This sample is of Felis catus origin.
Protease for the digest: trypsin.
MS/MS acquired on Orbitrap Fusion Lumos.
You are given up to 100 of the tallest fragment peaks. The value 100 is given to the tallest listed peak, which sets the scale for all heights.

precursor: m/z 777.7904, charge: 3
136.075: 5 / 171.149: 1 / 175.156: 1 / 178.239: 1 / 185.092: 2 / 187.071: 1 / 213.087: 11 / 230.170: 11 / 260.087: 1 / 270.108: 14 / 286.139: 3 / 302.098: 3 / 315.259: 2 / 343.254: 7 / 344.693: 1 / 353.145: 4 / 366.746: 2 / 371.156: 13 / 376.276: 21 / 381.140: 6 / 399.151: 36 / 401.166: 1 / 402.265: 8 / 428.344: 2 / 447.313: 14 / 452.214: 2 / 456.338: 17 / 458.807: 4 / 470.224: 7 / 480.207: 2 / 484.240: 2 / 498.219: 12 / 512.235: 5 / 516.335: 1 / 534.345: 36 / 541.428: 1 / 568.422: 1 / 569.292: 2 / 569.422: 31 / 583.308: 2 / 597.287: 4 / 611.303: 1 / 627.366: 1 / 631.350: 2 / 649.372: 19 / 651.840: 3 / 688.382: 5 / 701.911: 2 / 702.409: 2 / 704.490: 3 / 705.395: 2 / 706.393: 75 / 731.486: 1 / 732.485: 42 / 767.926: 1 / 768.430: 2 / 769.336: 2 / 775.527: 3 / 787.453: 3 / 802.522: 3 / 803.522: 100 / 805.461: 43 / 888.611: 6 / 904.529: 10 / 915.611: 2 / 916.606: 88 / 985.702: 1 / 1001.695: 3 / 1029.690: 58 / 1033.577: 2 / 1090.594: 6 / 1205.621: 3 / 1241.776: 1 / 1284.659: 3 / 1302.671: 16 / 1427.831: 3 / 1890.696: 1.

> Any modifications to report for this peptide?
Yes, this peptide carries a TMT 6/10/11-plex tag on the N-terminus and a TMT 6/10/11-plex tag on K18.

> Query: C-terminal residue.
Lysine, K.

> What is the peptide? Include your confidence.
[+229.1629]-LLIYAILPDGEVVGDSAK[+229.1629], 99%

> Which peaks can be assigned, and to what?
- imm. Y, 136.075
- internal-PD-CO, 185.092
- internal-GE, 187.071
- internal-PD, 213.087
- tag ion, 230.170
- internal-GDS, 260.087
- internal-PDG, 270.108
- internal-GEV, 286.139
- internal-DGE, 302.098
- a1, 315.259
- b1, 343.254
- y5-H2O++, 344.693
- y1, 376.276
- internal-PDGE, 399.151
- internal-DGEV, 401.166
- a2, 428.344
- y2, 447.313
- b2, 456.338
- internal-PDGEV, 498.219
- y3-H2O, 516.335
- y3, 534.345
- a3, 541.428
- b3, 569.422
- internal-PDGEVV, 597.287
- y4, 649.372
- y11++, 651.840
- y5-H2O, 688.382
- a4, 704.490
- y5, 706.393
- b4, 732.485
- a5, 775.527
- y6-H2O, 787.453
- b5, 803.522
- y6, 805.461
- a6, 888.611
- y7, 904.529
- b6, 916.606
- a7, 1001.695
- b7, 1029.690
- y8, 1033.577
- y9, 1090.594
- y10, 1205.621
- b9, 1241.776
- y11-H2O, 1284.659
- y11, 1302.671
- b11, 1427.831

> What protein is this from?
Alpha-2-macroglobulin (A2M, A0ABI7YCN6), residues 529 to 546.

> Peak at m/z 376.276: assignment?
You are looking at y1 at m/z 376.276, which corresponds to the last residue (K), charge 1+.